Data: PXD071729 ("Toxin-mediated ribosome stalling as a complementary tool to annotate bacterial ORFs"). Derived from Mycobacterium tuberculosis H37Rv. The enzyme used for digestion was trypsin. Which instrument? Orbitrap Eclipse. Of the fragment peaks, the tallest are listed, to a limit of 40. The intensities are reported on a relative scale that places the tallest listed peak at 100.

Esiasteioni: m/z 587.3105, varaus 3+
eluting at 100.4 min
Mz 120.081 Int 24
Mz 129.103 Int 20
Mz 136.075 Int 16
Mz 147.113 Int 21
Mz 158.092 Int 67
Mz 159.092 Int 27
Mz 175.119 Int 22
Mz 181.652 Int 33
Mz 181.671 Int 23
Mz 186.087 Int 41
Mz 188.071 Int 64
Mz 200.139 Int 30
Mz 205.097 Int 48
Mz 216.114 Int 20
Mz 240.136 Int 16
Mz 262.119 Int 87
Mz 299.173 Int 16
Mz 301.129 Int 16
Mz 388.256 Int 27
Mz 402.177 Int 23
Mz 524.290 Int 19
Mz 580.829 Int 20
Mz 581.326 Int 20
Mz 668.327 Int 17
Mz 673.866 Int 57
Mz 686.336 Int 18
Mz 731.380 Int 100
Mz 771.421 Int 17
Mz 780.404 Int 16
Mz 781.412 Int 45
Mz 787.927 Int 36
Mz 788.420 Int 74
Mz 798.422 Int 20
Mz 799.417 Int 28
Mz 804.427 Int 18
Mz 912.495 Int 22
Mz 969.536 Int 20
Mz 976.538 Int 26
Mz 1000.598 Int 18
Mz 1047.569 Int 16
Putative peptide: NAIDWLSRPFGDGALK
Estimated probability: 0.99
Mods: none
Molecular formula: C80H122N22O23
Precursor mass error: +2.5 ppm
Share of listed intensity explained: 42%
Cleavages seen: 8 of 15
Protein match: NADPH-dependent FMN reductase-like domain-containing protein (Rv3054c, P95105)
Measured neutral mass: 1758.910 Da
Residues the ladder does not order: N1-A2, S7-R8, P9-D12, G13-L15
Assigned peaks:
- 731.380: y13^2+
- 158.092: a2
- 673.866: y12^2+
- 186.087: b2
- 787.927: y14^2+
- 388.256: y4
- 159.092: Imm-W
- 120.081: Imm-F
- 147.113: y1
- 581.326: y11^2+ 13C
- 580.829: y11^2+
- 129.103: y1-H2O
- 524.290: y10^2+
- 804.427: y8
- 299.173: b3
- 1047.569: y10